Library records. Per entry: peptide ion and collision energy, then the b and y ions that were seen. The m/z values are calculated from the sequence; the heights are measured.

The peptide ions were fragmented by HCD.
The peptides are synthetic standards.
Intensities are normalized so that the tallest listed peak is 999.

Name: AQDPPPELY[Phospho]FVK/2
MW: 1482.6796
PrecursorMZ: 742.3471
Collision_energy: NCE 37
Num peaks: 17
147.113 210 y1+
200.103 450 b2+
246.181 60 y2+
315.130 310 b3+
393.250 60 y3+
412.183 30 b4+
488.233 390 y7++
509.235 20 b5+
536.759 999 y8++
585.286 360 y9++
636.279 250 y4+
749.363 280 y5+
878.406 80 y6+
975.459 989 y7+
1072.511 979 y8+
1169.564 629 y9+
1284.591 10 y10+

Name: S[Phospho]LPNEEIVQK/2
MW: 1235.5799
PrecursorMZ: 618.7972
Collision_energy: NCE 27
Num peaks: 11
147.113 40 y1+
275.171 30 y2+
281.090 10 b2+
374.240 30 y3+
478.756 999 y8++
487.324 20 y4+
535.298 30 y9++
616.366 30 y5+
745.409 40 y6+
859.452 100 y7+
956.505 290 y8+

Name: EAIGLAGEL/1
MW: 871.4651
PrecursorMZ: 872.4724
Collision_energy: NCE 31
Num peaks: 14
132.102 30 y1+
201.087 340 b2+
261.145 60 y2+
314.171 160 b3+
318.166 80 y3+
371.193 999 b4+
389.203 140 y4+
484.277 260 b5+
502.287 50 y5+
555.314 150 b6+
559.309 90 y6+
612.335 90 b7+
672.393 60 y7+
741.378 90 b8+

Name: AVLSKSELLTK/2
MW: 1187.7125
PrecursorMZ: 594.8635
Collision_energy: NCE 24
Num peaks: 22
147.113 130 y1+
171.113 310 b2+
248.160 190 y2+
284.197 150 b3+
361.245 50 y3+
371.229 80 b4+
409.753 40 y7++
453.269 160 y8++
474.329 50 y4+
499.324 50 b5+
509.811 999 y9++
559.345 150 y10++
586.356 140 b6+
603.371 40 y5+
690.403 310 y6+
715.398 50 b7+
818.498 180 y7+
828.483 60 b8+
905.530 500 y8+
941.567 150 b9+
1018.614 430 y9+
1042.614 90 b10+

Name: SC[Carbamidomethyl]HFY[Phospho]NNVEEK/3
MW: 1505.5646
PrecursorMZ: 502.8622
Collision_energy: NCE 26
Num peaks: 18
147.113 739 y1+
248.070 70 b2+
252.637 40 y4++
276.155 649 y2+
385.129 410 b3+
388.117 380 b5++
405.198 999 y3+
445.139 529 b6++
504.266 999 y4+
532.197 549 b4+
551.694 330 b8++
618.309 539 y5+
630.258 230 y9++
710.274 310 y10++
732.352 420 y6+
775.227 599 b5+
889.270 519 b6+
1003.313 669 b7+

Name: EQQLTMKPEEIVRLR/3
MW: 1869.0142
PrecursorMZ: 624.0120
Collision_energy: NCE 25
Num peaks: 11
175.119 130 y1+
258.108 217 b2+
328.732 87 y5++
386.167 87 b3+
393.253 130 y6++
506.301 217 y8++
570.348 174 y9++
635.869 304 y10++
686.392 999 y11++
742.935 695 y12++
806.964 782 y13++

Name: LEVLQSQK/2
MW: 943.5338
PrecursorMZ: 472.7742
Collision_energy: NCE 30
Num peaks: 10
147.113 140 y1+
243.134 649 b2+
275.171 40 y2+
342.202 100 b3+
351.711 50 y6++
362.203 180 y3+
490.262 170 y4+
603.346 390 y5+
702.414 999 y6+
831.457 380 y7+